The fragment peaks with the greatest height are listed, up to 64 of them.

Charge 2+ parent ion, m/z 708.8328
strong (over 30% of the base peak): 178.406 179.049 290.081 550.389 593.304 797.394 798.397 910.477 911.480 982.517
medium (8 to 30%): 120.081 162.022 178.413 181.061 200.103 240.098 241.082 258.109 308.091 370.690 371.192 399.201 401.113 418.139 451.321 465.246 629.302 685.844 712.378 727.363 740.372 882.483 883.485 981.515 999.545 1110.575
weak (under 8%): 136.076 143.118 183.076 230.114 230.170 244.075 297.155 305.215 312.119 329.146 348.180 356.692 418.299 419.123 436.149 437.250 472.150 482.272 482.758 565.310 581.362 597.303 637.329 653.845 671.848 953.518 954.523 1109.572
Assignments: 179.049 y1 +C(cam), 308.091 y2 +E, 436.149 y3 +Q, 465.246 b1 +(tmtpro)-C(cam), 593.304 b2 +Q, 740.372 b3 +F, 797.394 b4 +G, 910.477 b5 +L, 981.515 b6 +A, 1109.572 b7 +Q, 290.081 y2-H2O, 418.139 y3-H2O, 419.123 y3-NH3, 437.250 a1, 565.310 a2, 712.378 a3, 882.483 a5, 953.518 a6, 200.103 AQ internal, 230.114 QE-CO internal, 240.098 QE-H2O internal, 258.109 QE internal, 329.146 AQE internal, 120.081 imm(F), 305.215 tag ion
Peptide call: (tmtpro)-C(cam)QFGLAQEC(cam)
ID confidence: 99%
Runners-up: none found
Modified residues: a TMTpro tag on the N-terminus, carbamidomethylation on C1 and carbamidomethylation on C9 | Molecular formula: C53[13C]7H94N14[15N]2O19S2 | Error: +0.9 ppm | Bond coverage: 8 of 8

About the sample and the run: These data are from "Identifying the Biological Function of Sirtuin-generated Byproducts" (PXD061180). Sample: Homo sapiens. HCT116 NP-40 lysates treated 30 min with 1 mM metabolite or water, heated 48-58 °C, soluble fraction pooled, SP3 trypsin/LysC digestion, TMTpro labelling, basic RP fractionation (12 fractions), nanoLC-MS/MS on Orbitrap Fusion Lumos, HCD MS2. Conditions of this sample: strain: HCT116; material: cell lysate; extract: soluble fraction after 48-58 °C heat gradient; multiplexed treatments: water control, O-acetyl-ADP-ribose, ADP-ribose, nicotinamide, NAD, AMP (1 mM each). The proteins had been digested by trypsin. Tandem mass spectra were obtained on Orbitrap Fusion Lumos by means of HCD fragmentation.